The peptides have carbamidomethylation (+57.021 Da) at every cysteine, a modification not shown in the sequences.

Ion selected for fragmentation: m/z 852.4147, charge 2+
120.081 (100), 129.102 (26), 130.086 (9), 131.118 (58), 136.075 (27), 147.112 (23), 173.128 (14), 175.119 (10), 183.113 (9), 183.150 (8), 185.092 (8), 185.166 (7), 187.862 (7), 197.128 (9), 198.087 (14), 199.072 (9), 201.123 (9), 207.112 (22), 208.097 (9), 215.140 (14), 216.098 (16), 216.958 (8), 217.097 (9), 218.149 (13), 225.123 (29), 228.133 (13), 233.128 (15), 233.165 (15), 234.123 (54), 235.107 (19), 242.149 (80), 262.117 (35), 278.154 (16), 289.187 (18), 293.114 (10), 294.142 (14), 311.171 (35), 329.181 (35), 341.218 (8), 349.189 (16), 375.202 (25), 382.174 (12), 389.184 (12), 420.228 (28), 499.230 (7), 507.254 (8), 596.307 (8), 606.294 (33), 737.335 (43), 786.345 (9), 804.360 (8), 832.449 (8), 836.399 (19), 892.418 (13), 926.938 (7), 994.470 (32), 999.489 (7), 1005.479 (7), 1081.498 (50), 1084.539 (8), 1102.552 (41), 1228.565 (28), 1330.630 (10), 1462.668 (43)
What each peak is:
120.081,F immonium
129.102,y1-H2O
130.086,y1-NH3
147.112,y1
173.128,TV-CO internal
183.113,TV-H2O internal
198.087,QS-H2O internal
201.123,TV internal
207.112,SF-CO internal
216.098,QS internal
217.097,SF-H2O internal
225.123,b2-NH3
235.107,SF internal
242.149,b2
278.154,y2
311.171,b3-H2O
329.181,b3
349.189,y3
382.174,SFF internal
389.184,GTVM internal
420.228,y4
606.294,y6
737.335,y7
836.399,y8
994.470,y10
1081.498,y11
1228.565,y12
1462.668,y14
Top candidate: LQSFFSGTVMGEAAMK (prob. 99%)
Calculated monoisotopic mass: 1702.8059 Da | Precursor mass error: +5.3 ppm | Explained intensity: 59% | Order not shown by the fragments: L1-Q2, G7-T8, G11-E12

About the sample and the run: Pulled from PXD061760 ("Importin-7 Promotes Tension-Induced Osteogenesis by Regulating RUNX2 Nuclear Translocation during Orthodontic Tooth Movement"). Sample from Rattus norvegicus. Sample details: material: bone marrow mesenchymal stem cells (lysate); pull-down: IgG control; extract: immunoprecipitate. The protein sample was treated with trypsin for digestion. The data come from Q Exactive. Processing: isotope clusters collapsed and converted to charge 1; other peaks left as measured.